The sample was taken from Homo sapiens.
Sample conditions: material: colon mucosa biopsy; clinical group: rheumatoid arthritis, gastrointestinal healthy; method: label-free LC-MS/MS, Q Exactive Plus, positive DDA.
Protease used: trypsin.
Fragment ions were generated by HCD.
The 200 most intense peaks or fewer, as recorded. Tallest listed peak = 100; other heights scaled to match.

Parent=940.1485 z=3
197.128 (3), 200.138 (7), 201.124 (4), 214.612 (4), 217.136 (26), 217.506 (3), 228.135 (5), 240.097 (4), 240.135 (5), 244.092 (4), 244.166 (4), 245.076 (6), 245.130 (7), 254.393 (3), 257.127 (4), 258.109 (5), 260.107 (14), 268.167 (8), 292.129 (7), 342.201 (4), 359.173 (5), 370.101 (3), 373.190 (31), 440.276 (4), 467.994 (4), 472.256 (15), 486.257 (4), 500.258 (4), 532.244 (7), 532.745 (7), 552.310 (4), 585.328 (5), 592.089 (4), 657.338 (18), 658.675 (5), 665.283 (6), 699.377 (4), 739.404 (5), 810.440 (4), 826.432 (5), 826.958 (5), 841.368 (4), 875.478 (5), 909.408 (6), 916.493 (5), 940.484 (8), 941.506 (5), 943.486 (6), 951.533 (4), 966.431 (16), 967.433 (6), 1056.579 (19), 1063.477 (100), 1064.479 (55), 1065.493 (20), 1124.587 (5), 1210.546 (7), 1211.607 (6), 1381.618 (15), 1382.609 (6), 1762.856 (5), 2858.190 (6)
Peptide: IMQVVDEKLPGLLGNFPGPFEEEMK with an M+1 precursor [good]
Share of listed intensity explained: 64%
Protein match: Acid ceramidase (ASAH1, Q13510)
Species: Homo sapiens
Precursor neutral mass: 2817.424 Da (M+1 peak)
Order not shown by the fragments: I1-M2, V5-K8, P10-L13, G14-N15, P19-F20, E21-K25
Peak assignments:
665.283,y5
909.408,y7
966.431,y8
1063.477,y9
532.244,y9^2+
1210.546,y10
1381.618,y12
245.130,b2
373.190,b3
472.256,b4
943.486,b8
1056.579,b9
260.107,y4-NH3^2+
217.136,a2
200.138,QV-CO internal
228.135,QV internal
245.076,DE internal
268.167,LPG internal
359.173,MQV internal
486.257,DEKL internal
532.745,y9^2+ isotope
967.433,y8 isotope
1064.479,y9 isotope